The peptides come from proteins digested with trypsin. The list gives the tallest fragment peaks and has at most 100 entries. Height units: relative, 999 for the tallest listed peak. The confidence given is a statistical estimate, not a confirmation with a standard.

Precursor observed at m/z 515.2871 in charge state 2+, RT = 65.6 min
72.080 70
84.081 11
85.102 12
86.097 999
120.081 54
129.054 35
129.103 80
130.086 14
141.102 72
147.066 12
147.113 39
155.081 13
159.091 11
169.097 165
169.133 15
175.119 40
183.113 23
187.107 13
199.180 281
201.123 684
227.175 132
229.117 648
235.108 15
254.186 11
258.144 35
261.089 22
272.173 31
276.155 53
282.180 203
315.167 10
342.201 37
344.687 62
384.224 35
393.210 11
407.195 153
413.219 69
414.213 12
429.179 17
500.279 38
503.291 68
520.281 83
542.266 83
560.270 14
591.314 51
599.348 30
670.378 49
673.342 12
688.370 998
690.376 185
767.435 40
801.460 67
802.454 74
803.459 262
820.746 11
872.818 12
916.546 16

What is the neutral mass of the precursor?
Result 1028.560 Da; calc: (m/z − 1.00728) × 2.

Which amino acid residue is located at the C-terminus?
Lysine [K].

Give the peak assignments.
84.081: imm(K-NH3)
86.097: imm(L/I)
129.103: y1-H2O
130.086: y1-NH3
141.102: PA-CO internal
147.113: y1
169.097: PA internal
199.180: LI-CO internal
201.123: a2
227.175: LI internal
229.117: b2
258.144: y2-H2O
261.089: ME internal
276.155: y2
282.180: IPA internal
342.201: b3
344.687: y6^2
407.195: y3
413.219: PAIM internal
520.281: y4
542.266: PAIME internal
591.314: y5
688.370: y6
801.460: y7

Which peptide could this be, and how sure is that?
1) DLIPAIMEK, 99%

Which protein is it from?
Multicopper oxidase (SMACR_03042, A0A8S8ZTW7), residues 704 to 712.

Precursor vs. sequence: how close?
Computed m/z 515.2861, giving +2.0 ppm error.

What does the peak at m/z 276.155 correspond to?
mz=276.155; ion=y2; description=the last 2 residues (EK), charge 1+

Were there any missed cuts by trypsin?
Missed cleavages: none.